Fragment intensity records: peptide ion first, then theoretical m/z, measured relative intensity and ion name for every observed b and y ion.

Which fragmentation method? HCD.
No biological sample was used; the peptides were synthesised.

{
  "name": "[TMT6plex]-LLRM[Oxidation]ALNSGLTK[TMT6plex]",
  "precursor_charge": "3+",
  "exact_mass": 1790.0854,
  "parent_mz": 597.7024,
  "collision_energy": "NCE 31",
  "masses": [477.323,647.429,376.276,734.461,848.504,529.323,590.407,657.892,306.723,343.254,572.839,601.350,472.302,1032.625,456.338,708.416,724.926],
  "heights": [1.000,0.526,0.474,0.421,0.368,0.211,0.211,0.211,0.158,0.158,0.158,0.158,0.105,0.105,0.053,0.053,0.053],
  "ann": ["y2","y4","y1","y5","y6","b7(2+)","y3","b10(2+)","b3(2+)","b1","b8(2+)","b9(2+)","b6(2+)","y8","b2","b11(2+)","y11(2+)"]
}

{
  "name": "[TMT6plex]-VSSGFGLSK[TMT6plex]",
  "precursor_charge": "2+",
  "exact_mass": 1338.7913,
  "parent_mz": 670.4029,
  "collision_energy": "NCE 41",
  "masses": [329.239,463.308,764.414,1011.567,376.276,633.413,416.271,560.324,707.393,837.503,924.535,503.303,877.498,576.392,780.482,964.530],
  "heights": [1.000,0.860,0.740,0.680,0.550,0.540,0.520,0.490,0.360,0.320,0.310,0.300,0.300,0.230,0.190,0.160],
  "ann": ["b1","y2","b6","y8","y1","y4","b2","b4","b5","y6","y7","b3","b7","y3","y5","b8"]
}

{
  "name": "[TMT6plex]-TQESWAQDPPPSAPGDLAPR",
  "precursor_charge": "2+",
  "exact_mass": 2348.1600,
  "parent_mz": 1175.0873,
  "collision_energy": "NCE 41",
  "masses": [456.293,1174.621,588.319,675.351,331.218,459.276,272.172,725.394,861.430,980.516,175.119,932.468,1077.569,343.209,796.431,709.357,571.320,883.463,1272.606],
  "heights": [1.000,0.770,0.470,0.470,0.280,0.280,0.210,0.180,0.170,0.130,0.120,0.110,0.090,0.080,0.070,0.050,0.040,0.040,0.030],
  "ann": ["y4","y12","b3","b4","b1","b2","y2","y7","b5","y10","y1","b6","y11","y3","y8","y14(2+)","y5","y9","b9"]
}

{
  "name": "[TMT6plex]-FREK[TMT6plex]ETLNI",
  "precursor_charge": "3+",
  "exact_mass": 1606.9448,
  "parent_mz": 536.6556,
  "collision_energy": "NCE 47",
  "masses": [662.382,377.239,132.102,616.364,625.369,574.845,267.173,246.145,331.695,681.911,460.277,510.324,738.932],
  "heights": [1.000,0.661,0.571,0.536,0.447,0.428,0.393,0.357,0.196,0.089,0.071,0.071,0.071],
  "ann": ["b3","b1","y1","y8(2+)","b6(2+)","b5(2+)","b2(2+)","y2","b3(2+)","b7(2+)","y4","b4(2+)","b8(2+)"]
}

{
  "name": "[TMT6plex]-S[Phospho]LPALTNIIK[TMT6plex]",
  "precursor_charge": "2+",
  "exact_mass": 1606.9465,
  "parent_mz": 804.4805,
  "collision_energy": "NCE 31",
  "masses": [1098.708,376.276,397.169,489.360,817.534,1211.792,716.487,930.619,602.444,791.427,510.253,678.343,1001.656,549.858,1119.601,1006.517,1232.685],
  "heights": [1.000,0.750,0.610,0.470,0.360,0.230,0.200,0.170,0.150,0.110,0.100,0.100,0.070,0.050,0.050,0.040,0.030],
  "ann": ["y8","y1","b1","y2","y5","y9","y4","y6","y3","b5","b2","b4","y7","y8(2+)","b8","b7","b9"]
}

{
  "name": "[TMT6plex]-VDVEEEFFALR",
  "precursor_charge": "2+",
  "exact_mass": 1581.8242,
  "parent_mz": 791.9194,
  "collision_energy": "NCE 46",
  "masses": [175.119,444.266,930.462,801.419,672.377,543.334,329.239,653.377,1139.573,1077.530,288.203,911.462,359.240,506.309,782.420,1254.600,1040.505,1224.599],
  "heights": [1.000,1.000,0.670,0.570,0.530,0.300,0.290,0.210,0.140,0.130,0.100,0.100,0.090,0.090,0.090,0.040,0.030,0.010],
  "ann": ["y1","b2","b6","b5","b4","b3","b1","y5","y9","b7","y2","y7","y3","y4","y6","y10","y8","b8"]
}

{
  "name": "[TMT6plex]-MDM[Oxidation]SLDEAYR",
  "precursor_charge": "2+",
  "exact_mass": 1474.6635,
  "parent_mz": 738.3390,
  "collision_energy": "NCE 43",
  "masses": [175.119,538.262,409.219,476.238,853.405,338.182,766.373,653.289,361.211,710.305,623.273,823.389],
  "heights": [1.000,0.990,0.540,0.250,0.150,0.140,0.140,0.100,0.090,0.050,0.030,0.020],
  "ann": ["y1","y4","y3","b2","y7","y2","y6","y5","b1","b4","b3","b5"]
}

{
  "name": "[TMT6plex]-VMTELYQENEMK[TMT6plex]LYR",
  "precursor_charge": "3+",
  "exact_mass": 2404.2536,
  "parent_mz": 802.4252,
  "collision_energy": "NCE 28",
  "masses": [803.453,591.829,175.119,329.239,690.369,1116.078,470.286,858.453,1039.018],
  "heights": [1.000,0.030,0.020,0.020,0.020,0.020,0.010,0.010,0.010],
  "ann": ["b5","y7(2+)","y1","b1","b4","b14(2+)","y5(2+)","y11(2+)","y14(2+)"]
}

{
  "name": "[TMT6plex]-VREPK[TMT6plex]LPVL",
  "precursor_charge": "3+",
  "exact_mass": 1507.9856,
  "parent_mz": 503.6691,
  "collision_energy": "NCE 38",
  "masses": [328.223,307.695,591.392,534.850,243.174,512.834,132.102,231.170,895.618,441.307,689.453,1024.660,590.884,614.382,639.919,485.340,711.435],
  "heights": [1.000,0.607,0.607,0.500,0.428,0.428,0.321,0.286,0.214,0.143,0.143,0.143,0.107,0.107,0.107,0.071,0.071],
  "ann": ["y3","b3(2+)","b6(2+)","b5(2+)","b2(2+)","y7(2+)","y1","y2","y6","y4","b8(2+)","y7","y8(2+)","b3","b7(2+)","b2","b4"]
}

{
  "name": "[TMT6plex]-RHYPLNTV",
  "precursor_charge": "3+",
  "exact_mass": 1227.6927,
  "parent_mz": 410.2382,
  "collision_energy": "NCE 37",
  "masses": [343.700,505.790,392.227,448.769,262.169,118.086,386.271,219.134,110.071,686.394,523.330,543.314,193.639,1010.573,896.530],
  "heights": [1.000,0.880,0.710,0.560,0.280,0.240,0.170,0.140,0.110,0.110,0.060,0.030,0.020,0.020,0.010],
  "ann": ["b3(2+)","b6(2+)","b4(2+)","b5(2+)","b2(2+)","y1","b1","y2","imm H","b3","b2","y5","b1(2+)","b6","b5"]
}

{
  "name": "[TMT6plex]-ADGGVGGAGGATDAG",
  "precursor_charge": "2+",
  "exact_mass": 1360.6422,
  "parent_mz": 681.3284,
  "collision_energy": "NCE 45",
  "masses": [743.389,530.277,416.234,629.346,686.367,928.469,814.426,871.447,301.207,473.256,147.076,262.103,999.506],
  "heights": [1.000,0.940,0.430,0.420,0.360,0.180,0.160,0.150,0.140,0.140,0.100,0.020,0.010],
  "ann": ["b7","b4","b2","b5","b6","b10","b8","b9","b1","b3","y2","y3","b11"]
}

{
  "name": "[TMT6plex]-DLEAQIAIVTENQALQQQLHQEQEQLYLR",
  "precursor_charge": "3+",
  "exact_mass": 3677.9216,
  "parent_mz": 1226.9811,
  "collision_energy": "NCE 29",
  "masses": [1083.625,970.541,1343.670,1206.611,1182.693,899.504,786.419,1078.553,587.324,175.119,451.266,672.339,949.510,1456.754,692.409,658.361,345.197,1584.813,288.203,1712.871,564.350,1283.741,1840.930,821.452,977.511,458.281,1237.166,1013.029,1390.720,1725.922,1412.783,1298.659,920.969,1134.080,1301.195,1526.826,1654.885,1839.006,856.939,728.881,792.910,1365.717,1954.014,1494.267,1077.059,1429.746,1546.810,1355.201,1447.262,1198.601,1752.912,1967.065,1558.297,1667.873,1614.839],
  "heights": [1.000,0.940,0.850,0.840,0.820,0.760,0.740,0.500,0.440,0.400,0.370,0.370,0.340,0.340,0.290,0.280,0.260,0.220,0.200,0.200,0.190,0.190,0.190,0.180,0.180,0.170,0.170,0.160,0.150,0.150,0.140,0.120,0.110,0.110,0.110,0.110,0.100,0.100,0.090,0.080,0.080,0.080,0.080,0.070,0.060,0.060,0.060,0.050,0.050,0.040,0.040,0.040,0.030,0.030,0.020],
  "ann": ["b8","b7","y10","y9","b9","b6","b5","y8","b3","y1","y3","y10(2+)","y7","y11","y5","b4","b1","y12","y2","y13","y4","b10","y14","y6","y15(2+)","b2","b20(2+)","y16(2+)","y23(2+)","b14","b11","y21(2+)","y14(2+)","y18(2+)","b21(2+)","b12","b13","b15","y13(2+)","y11(2+)","y12(2+)","b22(2+)","y15","b24(2+)","y17(2+)","b23(2+)","y26(2+)","y22(2+)","y24(2+)","y19(2+)","b28(2+)","b16","b25(2+)","y28(2+)","b26(2+)"]
}

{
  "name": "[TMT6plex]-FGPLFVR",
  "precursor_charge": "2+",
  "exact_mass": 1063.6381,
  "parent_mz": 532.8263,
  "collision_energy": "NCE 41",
  "masses": [175.119,644.397,434.260,791.465,688.414,377.239,631.393,531.313,274.187,421.256,534.340],
  "heights": [1.000,0.980,0.600,0.470,0.330,0.280,0.120,0.100,0.090,0.070,0.030],
  "ann": ["y1","b4","b2","b5","y6","b1","y5","b3","y2","y3","y4"]
}

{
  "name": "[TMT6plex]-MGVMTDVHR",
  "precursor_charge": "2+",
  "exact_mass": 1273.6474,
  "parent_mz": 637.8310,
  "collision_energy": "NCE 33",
  "masses": [864.416,411.246,175.119,914.451,963.484,1100.543,517.301,361.211,648.341,312.178,418.232],
  "heights": [1.000,0.765,0.706,0.235,0.235,0.235,0.177,0.118,0.118,0.059,0.059],
  "ann": ["b6","y3","y1","y8","b7","b8","b3","b1","b4","y2","b2"]
}